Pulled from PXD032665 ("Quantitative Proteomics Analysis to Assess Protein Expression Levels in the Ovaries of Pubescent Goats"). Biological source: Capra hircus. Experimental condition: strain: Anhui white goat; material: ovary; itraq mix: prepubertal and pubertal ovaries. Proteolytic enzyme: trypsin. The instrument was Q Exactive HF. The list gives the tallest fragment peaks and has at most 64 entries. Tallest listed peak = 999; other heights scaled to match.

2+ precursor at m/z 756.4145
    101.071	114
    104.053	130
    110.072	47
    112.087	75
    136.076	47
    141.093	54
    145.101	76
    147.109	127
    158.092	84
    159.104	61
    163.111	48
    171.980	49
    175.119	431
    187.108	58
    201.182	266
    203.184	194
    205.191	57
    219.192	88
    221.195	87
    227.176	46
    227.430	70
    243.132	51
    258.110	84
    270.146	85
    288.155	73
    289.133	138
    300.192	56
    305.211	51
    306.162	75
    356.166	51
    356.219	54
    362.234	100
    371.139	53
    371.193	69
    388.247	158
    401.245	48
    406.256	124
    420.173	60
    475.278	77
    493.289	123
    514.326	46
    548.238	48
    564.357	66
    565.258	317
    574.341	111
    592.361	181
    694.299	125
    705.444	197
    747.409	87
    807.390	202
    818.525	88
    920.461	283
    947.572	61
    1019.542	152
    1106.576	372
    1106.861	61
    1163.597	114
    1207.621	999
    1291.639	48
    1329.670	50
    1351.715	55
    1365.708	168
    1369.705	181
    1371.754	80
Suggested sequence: [+304.2054]-TSVLLEQMMR
Match confidence: confident, 99%
Alternative assignments: -
Precursor mass error: -0.6 ppm | Bonds covered: 8 of 9 | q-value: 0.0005
Identified fragments:
ion	m/z
y1	175.119
y2	306.162
y4	565.258
y5	694.299
y6	807.390
y7	920.461
y8	1019.542
y9	1106.576
b1	406.256
b2	493.289
b3	592.361
b4	705.444
b5	818.525
b6	947.572
y1-17	158.092
y2-17	289.133
y3-17	420.173
y4-17	548.238
b2-18	475.278
b3-18	574.341
a3	564.357
p-18^2	747.409
int. SV	187.108
int. LL	227.176
int. LE	243.132
int. EQ	258.110
int. SVL	300.192
int. LLE	356.219
int. LEQ	371.193
Q immonium	101.071
M immonium	104.053
R-17 immonium	112.087
cleaved tag	305.211